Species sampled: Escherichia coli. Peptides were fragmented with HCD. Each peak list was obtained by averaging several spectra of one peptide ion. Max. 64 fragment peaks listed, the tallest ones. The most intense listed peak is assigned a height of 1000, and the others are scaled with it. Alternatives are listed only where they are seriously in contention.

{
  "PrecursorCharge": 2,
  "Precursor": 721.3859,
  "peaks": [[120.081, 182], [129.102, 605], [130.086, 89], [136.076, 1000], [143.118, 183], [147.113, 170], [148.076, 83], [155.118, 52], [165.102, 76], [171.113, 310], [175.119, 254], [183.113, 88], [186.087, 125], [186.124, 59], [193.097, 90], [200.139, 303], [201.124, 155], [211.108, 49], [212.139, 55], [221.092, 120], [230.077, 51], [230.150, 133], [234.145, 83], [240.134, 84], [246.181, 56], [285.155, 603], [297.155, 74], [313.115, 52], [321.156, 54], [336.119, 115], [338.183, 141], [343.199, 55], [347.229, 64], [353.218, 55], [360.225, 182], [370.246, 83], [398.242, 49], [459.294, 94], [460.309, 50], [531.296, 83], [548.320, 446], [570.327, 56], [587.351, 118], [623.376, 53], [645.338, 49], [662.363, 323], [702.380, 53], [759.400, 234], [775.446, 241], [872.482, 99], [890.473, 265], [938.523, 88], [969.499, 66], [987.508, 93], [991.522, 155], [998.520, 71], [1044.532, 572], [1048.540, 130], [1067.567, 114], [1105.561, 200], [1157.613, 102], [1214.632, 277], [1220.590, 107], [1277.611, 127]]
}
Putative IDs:
* VANLGS[Formyl]LGDQVNVK	0.99
Elemental formula: C61H104N18O22 | Calculated monoisotopic mass: 1440.7573 Da | Backbone bonds with an ion: 12 of 13 | Organism: Escherichia coli | Residues whose order the peaks leave open: V1-A2
Peak identities: 147.113 y1+, 246.181 y2+, 360.225 y3+, 459.294 y4+, 587.351 y5+, 702.380 y6+, 759.400 y7+, 872.482 y8+, 987.508 y9+, 1044.532 y10+, 1157.613 y11+, 171.113 b2+, 285.155 b3+, 398.242 b4+, 129.102 y1-H2O+, 130.086 y1-NH3+, 343.199 y3-NH3+, 570.327 y5-NH3+, 969.499 y9-H2O+, 143.118 a2+, 370.246 a4+